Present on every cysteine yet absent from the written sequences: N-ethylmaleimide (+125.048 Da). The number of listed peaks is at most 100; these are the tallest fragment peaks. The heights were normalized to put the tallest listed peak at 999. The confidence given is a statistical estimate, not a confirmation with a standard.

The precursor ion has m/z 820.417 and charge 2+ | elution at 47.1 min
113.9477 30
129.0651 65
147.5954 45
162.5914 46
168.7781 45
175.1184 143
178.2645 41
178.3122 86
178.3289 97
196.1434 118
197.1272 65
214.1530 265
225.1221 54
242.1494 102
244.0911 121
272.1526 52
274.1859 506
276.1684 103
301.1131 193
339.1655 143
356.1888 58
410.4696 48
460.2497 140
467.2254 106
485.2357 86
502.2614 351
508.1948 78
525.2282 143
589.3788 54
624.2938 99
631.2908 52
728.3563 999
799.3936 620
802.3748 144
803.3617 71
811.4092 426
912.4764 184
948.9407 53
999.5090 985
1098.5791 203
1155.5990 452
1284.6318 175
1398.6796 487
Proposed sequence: QINEGVSLAPEPETR
Confidence in the match: 99%
Calculated monoisotopic mass: 1638.8213 Da | Bond coverage: 11 of 14 | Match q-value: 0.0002 | Measured neutral mass: 1638.819 Da
Annotated peaks: y1 175.1184 | a2 214.1530 | b2-NH3 225.1221 | b2 242.1494 | int NE 244.0911 | y2 276.1684 | int NEG 301.1131 | b3-NH3 339.1655 | b3 356.1888 | b4-H2O 467.2254 | b4 485.2357 | y4 502.2614 | b5-NH3 525.2282 | b6-NH3 624.2938 | b7 728.3563 | y7 799.3936 | precursor-H2O(2+) 811.4092 | b9 912.4764 | y9 999.5090 | y10 1098.5791 | y11 1155.5990 | y12 1284.6318 | y13 1398.6796

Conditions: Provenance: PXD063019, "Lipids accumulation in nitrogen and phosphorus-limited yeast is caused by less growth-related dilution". Species listed for the study: Yarrowia lipolytica and Rhodotorula toruloides. Recorded for this sample: strain: IFO0880; material: cells; method: label-free data-dependent acquisition, Orbitrap Fusion Lumos. The peptides come from proteins digested with trypsin. Method used for fragmentation: HCD.